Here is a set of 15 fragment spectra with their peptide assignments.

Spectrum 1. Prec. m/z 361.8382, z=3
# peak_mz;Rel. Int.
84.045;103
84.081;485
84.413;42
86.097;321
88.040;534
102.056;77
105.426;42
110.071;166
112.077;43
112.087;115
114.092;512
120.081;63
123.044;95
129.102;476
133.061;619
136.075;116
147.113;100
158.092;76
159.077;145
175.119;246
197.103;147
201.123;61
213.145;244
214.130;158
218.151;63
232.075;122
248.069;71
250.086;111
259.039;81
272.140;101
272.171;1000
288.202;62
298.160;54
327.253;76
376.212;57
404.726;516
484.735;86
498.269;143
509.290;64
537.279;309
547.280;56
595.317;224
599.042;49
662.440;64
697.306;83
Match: DC(cam)GRPPEPR
Confidence in the match: very strong, 99%
Close rivals: none found
Explained intensity: 39%
Cleavages seen: 7 of 8
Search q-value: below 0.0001
Precursor neutral mass: 1082.493 Da
What each peak is:
- 272.171: y2
- 88.040: a1
- 404.726: y7(2+)
- 175.119: y1
- 595.317: y5
- 498.269: y4
- 112.087: R-17 immonium
- 84.045: E-18 immonium
- 484.735: y8(2+)
- 102.056: E immonium
- 158.092: y1-17
- 248.069: a2
- 376.212: y6(2+)
- 298.160: y5(2+)

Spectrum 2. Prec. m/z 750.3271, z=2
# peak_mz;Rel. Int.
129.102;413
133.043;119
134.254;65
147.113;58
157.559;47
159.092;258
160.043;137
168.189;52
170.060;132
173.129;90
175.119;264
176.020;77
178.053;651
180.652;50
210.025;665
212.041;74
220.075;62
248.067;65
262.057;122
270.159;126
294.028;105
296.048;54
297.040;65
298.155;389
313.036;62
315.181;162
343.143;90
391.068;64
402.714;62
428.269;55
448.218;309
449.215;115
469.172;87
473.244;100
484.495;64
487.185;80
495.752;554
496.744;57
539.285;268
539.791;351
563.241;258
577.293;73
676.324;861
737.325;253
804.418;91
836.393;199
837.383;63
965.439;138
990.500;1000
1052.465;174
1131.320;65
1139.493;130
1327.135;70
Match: LSC(cam)SSEVC(cam)TATER
Confidence in the match: strong, 90%
Close rivals: none found
Explained intensity: 15%
Cleavages seen: 7 of 12
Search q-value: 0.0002
Precursor neutral mass: 1498.640 Da
What each peak is:
- 175.119: y1
- 737.325: y6
- 836.393: y7
- 1052.465: y9
- 965.439: y8
- 1139.493: y10
- 133.043: C(cam) immonium
- 173.129: a2
- 343.143: b3-18
- 577.293: y5

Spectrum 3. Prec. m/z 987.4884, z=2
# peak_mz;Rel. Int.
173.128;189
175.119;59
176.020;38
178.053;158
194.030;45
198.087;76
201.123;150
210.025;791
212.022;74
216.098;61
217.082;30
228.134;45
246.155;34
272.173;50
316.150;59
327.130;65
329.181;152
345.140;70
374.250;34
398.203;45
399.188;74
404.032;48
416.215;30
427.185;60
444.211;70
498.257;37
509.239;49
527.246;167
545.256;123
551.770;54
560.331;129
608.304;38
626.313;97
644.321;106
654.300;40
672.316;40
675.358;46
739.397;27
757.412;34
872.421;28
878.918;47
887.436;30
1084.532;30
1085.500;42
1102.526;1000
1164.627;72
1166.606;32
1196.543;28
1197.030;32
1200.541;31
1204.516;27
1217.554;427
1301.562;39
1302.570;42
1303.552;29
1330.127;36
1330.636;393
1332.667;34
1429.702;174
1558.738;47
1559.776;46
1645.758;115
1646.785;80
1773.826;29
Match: TVQSEVIDPNSEDWKAR
Confidence in the match: strong, 90%
Close rivals: none found
Explained intensity: 69%
Cleavages seen: 12 of 16
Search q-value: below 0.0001
Precursor neutral mass: 1972.962 Da
What each peak is:
- 1102.526: y9
- 1217.554: y10
- 1330.636: y11
- 173.128: a2
- 1429.702: y12
- 527.246: b5-18
- 329.181: b3
- 201.123: b2
- 560.331: y4
- 545.256: b5
- 1645.758: y14
- 644.321: b6
- 626.313: b6-18
- 198.087: internal QS-18
- 399.188: b4-17
- 345.140: internal QSE
- 444.211: internal VQSE
- 327.130: internal DPN
- 216.098: internal QS
- 175.119: y1
- 316.150: internal SEV
- 551.770: y9(2+)
- 1558.738: y13
- 878.918: y15-17(2+)
- 675.358: y5
- 228.134: internal VQ
- 398.203: b4-18
- 1085.500: y9-17
- 757.412: b7
- 246.155: y2
- 374.250: y3
- 1200.541: y10-17
- 1084.532: y9-18
- 887.436: y15(2+)
- 217.082: internal SE
- 416.215: b4
- 1773.826: y15
- 872.421: b8
- 739.397: b7-18

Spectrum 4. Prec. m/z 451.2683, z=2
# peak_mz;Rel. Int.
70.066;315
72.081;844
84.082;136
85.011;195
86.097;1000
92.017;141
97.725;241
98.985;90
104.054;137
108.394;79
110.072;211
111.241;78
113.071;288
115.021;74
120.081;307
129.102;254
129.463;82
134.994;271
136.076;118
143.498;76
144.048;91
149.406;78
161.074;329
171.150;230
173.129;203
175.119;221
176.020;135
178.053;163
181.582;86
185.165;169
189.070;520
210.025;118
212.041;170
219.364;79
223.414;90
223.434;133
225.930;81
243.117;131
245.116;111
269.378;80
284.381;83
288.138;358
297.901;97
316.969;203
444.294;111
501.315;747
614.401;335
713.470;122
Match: GMVLGIVGR
Confidence in the match: very strong, 99%
Close rivals: none found
Explained intensity: 46%
Cleavages seen: 5 of 8
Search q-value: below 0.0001
Precursor neutral mass: 900.522 Da
What each peak is:
- 86.097: L/I immonium
- 72.081: V immonium
- 501.315: y5
- 189.070: b2
- 288.138: b3
- 614.401: y6
- 161.074: a2
- 175.119: y1
- 104.054: M immonium
- 713.470: y7
- 444.294: y4

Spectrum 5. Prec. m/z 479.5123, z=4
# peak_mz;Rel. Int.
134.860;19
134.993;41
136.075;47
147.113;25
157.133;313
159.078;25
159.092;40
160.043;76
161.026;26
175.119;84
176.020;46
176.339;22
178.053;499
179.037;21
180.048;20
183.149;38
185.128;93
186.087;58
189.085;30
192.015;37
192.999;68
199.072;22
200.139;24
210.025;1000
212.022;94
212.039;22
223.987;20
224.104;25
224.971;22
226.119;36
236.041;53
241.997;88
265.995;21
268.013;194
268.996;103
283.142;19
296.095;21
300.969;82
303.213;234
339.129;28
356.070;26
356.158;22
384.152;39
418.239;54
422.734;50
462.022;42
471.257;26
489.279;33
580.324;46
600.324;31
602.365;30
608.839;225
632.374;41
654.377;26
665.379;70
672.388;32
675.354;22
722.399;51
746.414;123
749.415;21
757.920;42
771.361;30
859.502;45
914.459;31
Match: ALESANLGGDKLNTIDKR
Confidence in the match: very strong, 99%
Close rivals: none found
Explained intensity: 31%
Cleavages seen: 12 of 17
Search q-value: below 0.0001
Precursor neutral mass: 1914.020 Da
What each peak is:
- 157.133: a2
- 303.213: y2
- 608.839: y11(2+)
- 746.414: y6
- 185.128: b2
- 175.119: y1
- 665.379: y12(2+)
- 418.239: y3
- 722.399: y13(2+)
- 580.324: y10(2+)
- 859.502: y7
- 757.920: y14(2+)
- 632.374: y5
- 600.324: y11-17(2+)
- 471.257: internal DKLN
- 749.415: y14-17(2+)

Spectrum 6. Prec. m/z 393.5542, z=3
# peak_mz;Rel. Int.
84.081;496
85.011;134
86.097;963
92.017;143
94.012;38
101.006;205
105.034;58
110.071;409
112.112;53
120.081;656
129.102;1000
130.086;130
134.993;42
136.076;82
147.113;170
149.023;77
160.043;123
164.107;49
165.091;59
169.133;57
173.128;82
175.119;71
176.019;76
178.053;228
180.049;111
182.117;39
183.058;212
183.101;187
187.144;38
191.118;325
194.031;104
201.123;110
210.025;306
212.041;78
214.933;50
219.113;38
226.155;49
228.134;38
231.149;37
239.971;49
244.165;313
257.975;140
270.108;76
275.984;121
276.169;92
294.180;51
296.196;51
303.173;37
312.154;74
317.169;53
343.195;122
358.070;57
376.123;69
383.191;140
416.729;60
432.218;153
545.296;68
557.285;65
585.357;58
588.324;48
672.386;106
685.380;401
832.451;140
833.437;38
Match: AFKFPMRPGK
Confidence in the match: very strong, 98%
Close rivals: none found
Explained intensity: 37%
Cleavages seen: 5 of 9
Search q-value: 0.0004
Precursor neutral mass: 1177.641 Da
What each peak is:
- 129.102: y1-18
- 120.081: F immonium
- 84.081: K-17 immonium
- 685.380: y6
- 191.118: a2
- 147.113: y1
- 832.451: y7
- 130.086: y1-17
- 343.195: y6(2+)
- 416.729: y7(2+)
- 588.324: y5
- 219.113: b2

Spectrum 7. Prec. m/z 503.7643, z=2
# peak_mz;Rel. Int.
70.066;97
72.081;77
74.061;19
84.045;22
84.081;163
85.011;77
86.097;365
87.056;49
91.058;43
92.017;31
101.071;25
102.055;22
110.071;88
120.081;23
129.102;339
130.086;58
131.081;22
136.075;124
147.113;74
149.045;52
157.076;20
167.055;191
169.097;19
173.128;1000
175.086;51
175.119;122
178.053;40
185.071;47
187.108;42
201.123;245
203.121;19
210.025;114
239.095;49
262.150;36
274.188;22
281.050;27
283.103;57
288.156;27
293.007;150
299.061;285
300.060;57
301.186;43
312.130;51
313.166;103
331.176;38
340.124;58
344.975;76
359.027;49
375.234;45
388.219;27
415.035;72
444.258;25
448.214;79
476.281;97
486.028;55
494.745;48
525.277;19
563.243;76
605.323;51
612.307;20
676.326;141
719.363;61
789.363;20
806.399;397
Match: SISNETLSR
Confidence in the match: very strong, 99%
Close rivals: none found
Explained intensity: 42%
Cleavages seen: 7 of 8
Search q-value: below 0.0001
Precursor neutral mass: 1005.514 Da
What each peak is:
- 173.128: a2
- 806.399: y7
- 86.097: L/I immonium
- 201.123: b2
- 175.119: y1
- 476.281: y4
- 719.363: y6
- 605.323: y5
- 87.056: N immonium
- 375.234: y3
- 262.150: y2
- 288.156: b3
- 84.045: E-18 immonium
- 102.055: E immonium
- 74.061: T immonium

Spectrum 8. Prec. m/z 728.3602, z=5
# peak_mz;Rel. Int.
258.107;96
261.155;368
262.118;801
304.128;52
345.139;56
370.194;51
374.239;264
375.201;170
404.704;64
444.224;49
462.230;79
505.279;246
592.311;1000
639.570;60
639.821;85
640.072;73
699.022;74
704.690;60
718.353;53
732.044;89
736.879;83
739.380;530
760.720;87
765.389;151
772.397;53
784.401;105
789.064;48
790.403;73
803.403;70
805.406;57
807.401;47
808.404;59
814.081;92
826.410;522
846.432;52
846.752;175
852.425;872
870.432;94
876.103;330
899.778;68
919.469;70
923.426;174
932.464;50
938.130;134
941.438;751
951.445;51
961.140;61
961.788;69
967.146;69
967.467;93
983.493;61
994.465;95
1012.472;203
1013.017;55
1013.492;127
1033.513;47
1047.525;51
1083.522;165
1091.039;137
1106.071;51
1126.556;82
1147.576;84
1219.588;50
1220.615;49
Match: FNLSQQIDHPGPPKGASLHSVSAADAADSFSMLNK
Confidence in the match: very strong, 99%
Close rivals: none found
Explained intensity: 76%
Cleavages seen: 19 of 34
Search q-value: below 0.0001
Precursor neutral mass: 3636.765 Da
What each peak is:
- 592.311: y5
- 852.425: b25(3+)
- 262.118: b2
- 941.438: y8
- 739.380: y6
- 826.410: y7
- 261.155: y2
- 876.103: b26(3+)
- 374.239: y3
- 505.279: y4
- 1012.472: y9
- 923.426: y8-18
- 375.201: b3
- 1083.522: b9
- 938.130: b28(3+)
- 258.107: internal AAD
- 994.465: y9-18
- 814.081: b24(3+)
- 462.230: b4
- 790.403: b23(3+)
- 899.778: b27(3+)
- 404.704: y7-18(2+)
- 704.690: b20(3+)
- 808.404: y7-18
- 345.139: internal SAAD
- 1013.017: b19(2+)
- 718.353: b6
- 370.194: y6(2+)
- 1106.071: b21(2+)
- 1047.525: b20-18(2+)
- 1219.588: b11-18
- 1220.615: b24(2+)
- 444.224: b4-18

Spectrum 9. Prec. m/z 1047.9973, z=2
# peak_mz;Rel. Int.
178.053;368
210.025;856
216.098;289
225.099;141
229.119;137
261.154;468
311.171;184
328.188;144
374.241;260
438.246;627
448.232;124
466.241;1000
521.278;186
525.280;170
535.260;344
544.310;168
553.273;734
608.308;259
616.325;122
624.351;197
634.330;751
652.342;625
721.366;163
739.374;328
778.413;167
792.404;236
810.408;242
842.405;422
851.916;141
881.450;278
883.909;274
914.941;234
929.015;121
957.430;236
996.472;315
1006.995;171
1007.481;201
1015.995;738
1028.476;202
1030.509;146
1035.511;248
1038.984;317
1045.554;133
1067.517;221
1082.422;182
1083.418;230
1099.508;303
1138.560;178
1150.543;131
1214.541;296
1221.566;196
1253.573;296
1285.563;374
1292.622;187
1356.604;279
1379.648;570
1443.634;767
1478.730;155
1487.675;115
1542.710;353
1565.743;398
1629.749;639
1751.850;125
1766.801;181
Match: GASLHSVSAADAADSFSM(ox)LNK
Confidence in the match: strong, 90%
Close rivals: none found
Explained intensity: 80%
Cleavages seen: 16 of 20
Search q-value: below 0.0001
Precursor neutral mass: 2093.980 Da
What each peak is:
- 466.241: b5
- 1443.634: y14
- 634.330: b7-18
- 1015.995: parent-64(2+)
- 553.273: b6
- 1629.749: y16
- 438.246: a5
- 652.342: b7
- 1379.648: y14-64
- 261.154: y2
- 842.405: y7
- 1565.743: y16-64
- 1285.563: y12
- 1542.710: y15
- 535.260: b6-18
- 739.374: b8
- 1038.984: parent-18(2+)
- 996.472: b11
- 1099.508: y10
- 1214.541: y11
- 1253.573: b14
- 216.098: b3
- 1356.604: y13
- 881.450: b10
- 883.909: y17(2+)
- 374.241: y3
- 608.308: y5
- 1035.511: y10-64
- 810.408: b9
- 792.404: b9-18
- 957.430: y8
- 1067.517: b12
- 1028.476: y9
- 624.351: a7
- 521.278: y4
- 311.171: b4-18
- 1766.801: y17
- 1138.560: b13
- 525.280: a6
- 544.310: y5-64
- 778.413: y7-64
- 721.366: b8-18
- 225.099: internal HS
- 1150.543: y11-64
- 448.232: b5-18
- 1487.675: b16

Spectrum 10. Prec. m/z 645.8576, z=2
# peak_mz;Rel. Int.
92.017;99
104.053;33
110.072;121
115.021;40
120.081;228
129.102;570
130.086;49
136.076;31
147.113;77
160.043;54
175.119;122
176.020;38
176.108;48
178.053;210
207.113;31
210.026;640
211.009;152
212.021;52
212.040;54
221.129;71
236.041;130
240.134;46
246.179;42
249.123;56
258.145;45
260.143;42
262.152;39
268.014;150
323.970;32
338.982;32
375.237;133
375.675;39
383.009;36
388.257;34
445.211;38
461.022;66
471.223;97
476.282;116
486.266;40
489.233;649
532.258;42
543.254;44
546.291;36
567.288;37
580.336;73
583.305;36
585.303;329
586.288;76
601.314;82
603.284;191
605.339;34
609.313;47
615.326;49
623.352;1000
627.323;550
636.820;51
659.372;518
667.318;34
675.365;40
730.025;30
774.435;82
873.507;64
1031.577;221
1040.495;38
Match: MKGTVVEGTIQK
Confidence in the match: strong, 90%
Close rivals: none found
Explained intensity: 16%
Cleavages seen: 7 of 11
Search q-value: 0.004
Precursor neutral mass: 1289.701 Da
What each peak is:
- 129.102: y1-18
- 1031.577: y10
- 774.435: y7
- 147.113: y1
- 580.336: y11(2+)
- 873.507: y8
- 130.086: y1-17
- 258.145: y2-17
- 260.143: b2
- 675.365: y6
- 388.257: y3
- 104.053: M immonium

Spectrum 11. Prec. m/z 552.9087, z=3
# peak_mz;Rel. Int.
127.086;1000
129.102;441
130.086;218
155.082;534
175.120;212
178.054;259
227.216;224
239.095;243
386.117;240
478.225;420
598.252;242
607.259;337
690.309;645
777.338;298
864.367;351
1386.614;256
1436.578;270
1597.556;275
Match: GPSTTPDHSSPDESSR
Confidence in the match: strong, 90%
Close rivals: none found
Explained intensity: 62%
Cleavages seen: 7 of 15
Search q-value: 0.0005
Precursor neutral mass: 1655.704 Da
What each peak is:
- 127.086: a2
- 690.309: y6
- 155.082: b2
- 478.225: y4
- 864.367: y8
- 607.259: y11(2+)
- 777.338: y7
- 598.252: y11-18(2+)
- 175.120: y1

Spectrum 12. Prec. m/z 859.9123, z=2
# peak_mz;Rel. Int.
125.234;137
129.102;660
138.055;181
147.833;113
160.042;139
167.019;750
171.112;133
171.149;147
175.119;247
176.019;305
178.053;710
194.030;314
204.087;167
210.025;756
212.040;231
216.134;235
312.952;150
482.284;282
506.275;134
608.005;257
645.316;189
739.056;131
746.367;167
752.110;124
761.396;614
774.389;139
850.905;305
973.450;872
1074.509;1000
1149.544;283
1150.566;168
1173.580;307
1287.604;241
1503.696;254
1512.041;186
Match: SKDTNVTPDDDVSGIR
Confidence in the match: strong, 90%
Close rivals: none found
Explained intensity: 35%
Cleavages seen: 6 of 15
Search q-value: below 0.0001
Precursor neutral mass: 1717.810 Da
What each peak is:
- 1074.509: y10
- 973.450: y9
- 1173.580: y11
- 850.905: parent-18(2+)
- 1503.696: y14
- 175.119: y1
- 1287.604: y12
- 216.134: b2
- 645.316: b6
- 746.367: b7

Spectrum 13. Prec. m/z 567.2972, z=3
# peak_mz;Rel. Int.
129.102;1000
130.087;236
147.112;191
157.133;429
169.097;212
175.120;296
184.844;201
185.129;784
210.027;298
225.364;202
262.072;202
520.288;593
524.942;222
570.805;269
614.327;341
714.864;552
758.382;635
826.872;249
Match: LASSNSTPPTSRPSAAR
Confidence in the match: strong, 90%
Close rivals: none found
Explained intensity: 47%
Cleavages seen: 6 of 16
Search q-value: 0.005
Precursor neutral mass: 1698.870 Da
What each peak is:
- 185.129: b2
- 520.288: y10(2+)
- 714.864: y14(2+)
- 157.133: a2
- 614.327: y12(2+)
- 175.120: y1
- 570.805: y11(2+)

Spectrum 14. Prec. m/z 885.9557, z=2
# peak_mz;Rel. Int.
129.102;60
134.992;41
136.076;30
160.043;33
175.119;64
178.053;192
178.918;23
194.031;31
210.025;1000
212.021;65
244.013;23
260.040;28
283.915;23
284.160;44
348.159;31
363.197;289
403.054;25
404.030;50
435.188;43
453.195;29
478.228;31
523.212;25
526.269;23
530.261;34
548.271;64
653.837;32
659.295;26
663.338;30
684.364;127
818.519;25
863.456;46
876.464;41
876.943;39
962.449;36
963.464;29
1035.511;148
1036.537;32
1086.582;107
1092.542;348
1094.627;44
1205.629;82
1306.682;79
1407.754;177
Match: ISTYTIGPFQSSKGER
Confidence in the match: strong, 90%
Close rivals: none found
Explained intensity: 26%
Cleavages seen: 6 of 15
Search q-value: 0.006
Precursor neutral mass: 1769.897 Da
What each peak is:
- 1092.542: y10
- 1035.511: y9
- 1205.629: y11
- 1306.682: y12
- 175.119: y1
- 548.271: b5-18
- 284.160: b3-18
- 876.943: parent-18(2+)
- 653.837: y12(2+)
- 136.076: Y immonium
- 663.338: y6
- 453.195: internal STYT

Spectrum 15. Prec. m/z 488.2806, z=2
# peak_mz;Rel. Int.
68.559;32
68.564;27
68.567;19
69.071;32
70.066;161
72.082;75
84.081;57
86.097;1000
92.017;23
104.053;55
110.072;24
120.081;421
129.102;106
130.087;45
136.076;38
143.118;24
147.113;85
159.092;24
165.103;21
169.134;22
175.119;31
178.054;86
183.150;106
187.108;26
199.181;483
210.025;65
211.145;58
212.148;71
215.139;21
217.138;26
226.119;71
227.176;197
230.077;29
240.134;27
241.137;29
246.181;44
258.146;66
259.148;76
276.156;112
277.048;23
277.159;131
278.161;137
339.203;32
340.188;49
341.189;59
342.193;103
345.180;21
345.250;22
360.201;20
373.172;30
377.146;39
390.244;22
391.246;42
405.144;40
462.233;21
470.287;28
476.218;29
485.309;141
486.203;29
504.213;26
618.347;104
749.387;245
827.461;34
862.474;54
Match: ILMGTDVVK
Confidence in the match: strong, 95%
Close rivals: none found
Explained intensity: 49%
Cleavages seen: 6 of 8
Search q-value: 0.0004
Precursor neutral mass: 974.547 Da
What each peak is:
- 86.097: L/I immonium
- 199.181: a2
- 749.387: y7
- 227.176: b2
- 129.102: y1-18
- 618.347: y6
- 147.113: y1
- 72.082: V immonium
- 84.081: K-17 immonium
- 104.053: M immonium
- 862.474: y8
- 130.087: y1-17
- 246.181: y2
- 405.144: internal MGTD
- 373.172: internal GTDV
- 345.250: y3

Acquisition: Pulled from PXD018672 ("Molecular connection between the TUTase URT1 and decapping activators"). The specimen is from Arabidopsis thaliana. Arabidopsis plants expressing tagged URT1 or a mutant form (m1URT1) were used for immunoprecipitation with formaldehyde crosslinking, followed by LC-MS/MS to find URT1 interacting proteins. Tagged-URT1 pull-downs were compared with control pull-downs from Col-0 or GFP-only plants. Anti-myc or anti-GFP magnetic bead IP from flower extracts, formaldehyde crosslinking in some; trypsin digestion; nanoLC-MS/MS on Q Exactive+ or TripleTOF 5600; spectral count quantification. Protease: trypsin.